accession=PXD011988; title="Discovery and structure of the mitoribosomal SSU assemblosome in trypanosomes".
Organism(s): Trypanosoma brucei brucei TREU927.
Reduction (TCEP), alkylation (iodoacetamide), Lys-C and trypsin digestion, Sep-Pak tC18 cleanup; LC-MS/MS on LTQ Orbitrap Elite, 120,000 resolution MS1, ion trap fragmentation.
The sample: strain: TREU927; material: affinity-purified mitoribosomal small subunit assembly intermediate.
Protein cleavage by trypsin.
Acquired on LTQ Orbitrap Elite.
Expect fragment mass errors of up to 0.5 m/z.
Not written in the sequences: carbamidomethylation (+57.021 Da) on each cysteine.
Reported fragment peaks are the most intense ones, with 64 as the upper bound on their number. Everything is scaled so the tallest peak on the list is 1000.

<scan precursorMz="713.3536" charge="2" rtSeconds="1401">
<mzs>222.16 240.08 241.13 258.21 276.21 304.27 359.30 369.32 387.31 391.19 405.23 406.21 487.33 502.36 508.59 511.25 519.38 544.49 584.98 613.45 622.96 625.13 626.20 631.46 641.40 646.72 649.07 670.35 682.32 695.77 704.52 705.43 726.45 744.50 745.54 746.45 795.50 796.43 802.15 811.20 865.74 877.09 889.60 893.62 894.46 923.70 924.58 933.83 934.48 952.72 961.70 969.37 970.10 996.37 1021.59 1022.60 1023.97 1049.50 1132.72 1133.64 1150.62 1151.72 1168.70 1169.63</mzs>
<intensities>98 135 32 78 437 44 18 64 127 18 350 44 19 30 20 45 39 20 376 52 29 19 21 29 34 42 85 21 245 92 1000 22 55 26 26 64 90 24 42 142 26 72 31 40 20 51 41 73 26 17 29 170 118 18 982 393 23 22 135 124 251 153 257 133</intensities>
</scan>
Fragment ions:
m/z 240.08: b2-H2O
m/z 276.21: y2
m/z 387.31: b3-H2O
m/z 391.19: y3
m/z 405.23: b3
m/z 406.21: b3 M+1
m/z 519.38: y4
m/z 584.98: y9^2
m/z 613.45: b5-H2O
m/z 631.46: b5
m/z 649.07: y10^2
m/z 682.32: y5
m/z 704.52: precursor-H2O^2
m/z 726.45: b6-H2O
m/z 744.50: b6
m/z 795.50: y6
m/z 796.43: y6 M+1
m/z 889.60: b7-H2O
m/z 1021.59: y8
m/z 1022.60: y8 M+1
m/z 1132.72: b9-H2O
m/z 1150.62: b9
m/z 1151.72: b9 M+1
m/z 1168.70: y9
m/z 1169.63: y9 M+1
Leading candidate: EKFPELYQDTR
Confidence in the match: 99%
Other contenders: none
PTMs: none | Formula: C64H96N16O21 | Monoisotopic mass: 1424.6936 Da | Cleavages seen: 8 of 10 | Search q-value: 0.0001 | From protein: Large ribosomal subunit protein uL3m (Tb03.5L5.850, Q580R4) | Protein positions: 109-119 | Measured neutral mass: 1424.693 Da